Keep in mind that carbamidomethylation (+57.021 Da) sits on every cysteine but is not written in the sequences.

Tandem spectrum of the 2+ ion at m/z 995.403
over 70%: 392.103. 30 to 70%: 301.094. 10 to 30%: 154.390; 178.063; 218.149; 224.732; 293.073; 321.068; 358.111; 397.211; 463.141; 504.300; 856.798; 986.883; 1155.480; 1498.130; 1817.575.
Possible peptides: {"CCAAEDKEACFTEEAAK": "90%"}
Formula: C79H124N22O32S3 | Calculated mass: 1988.7914 Da | Bonds covered: 4 of 16 | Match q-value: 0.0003 | Protein's organism: Salmo salar | Neutral mass: 1988.791 Da
Peaks accounted for:
- 218.149: y2
- 321.068: b2
- 392.103: b3
- 463.141: b4
- 293.073: a2
- 986.883: precursor-NH3²⁺

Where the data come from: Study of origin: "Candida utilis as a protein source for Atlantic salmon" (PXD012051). Source organism: Salmo salar. The peptides result from digestion with trypsin. Mass spectrometer used: Q Exactive.